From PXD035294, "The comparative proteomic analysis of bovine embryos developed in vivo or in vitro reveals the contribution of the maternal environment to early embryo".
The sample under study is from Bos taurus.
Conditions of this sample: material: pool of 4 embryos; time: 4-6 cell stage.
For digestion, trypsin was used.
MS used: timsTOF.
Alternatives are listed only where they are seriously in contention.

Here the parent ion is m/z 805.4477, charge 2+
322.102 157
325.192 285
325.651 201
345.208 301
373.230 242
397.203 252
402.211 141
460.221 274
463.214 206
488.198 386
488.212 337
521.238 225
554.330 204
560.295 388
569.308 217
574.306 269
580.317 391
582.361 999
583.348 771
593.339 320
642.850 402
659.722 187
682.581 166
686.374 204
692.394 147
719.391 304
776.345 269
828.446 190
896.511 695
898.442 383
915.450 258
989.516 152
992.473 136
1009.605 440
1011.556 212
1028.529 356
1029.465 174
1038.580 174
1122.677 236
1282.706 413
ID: DVLC[+57.0215]LINSIPLPQK
Match confidence: very likely
Could also be: none found
Modified residues: carbamidomethylation on C4
Formula: C72H124N18O21S
Matched intensity: 30%
Assigned peaks: 582.361 y(5); 896.511 y(8) +NSI; 1122.677 y(10) +LI; 1282.706 y(11) +C[+57.0215]; 488.212 b(4); 915.450 b(8); 1028.529 b(9) +I; 460.221 a(4)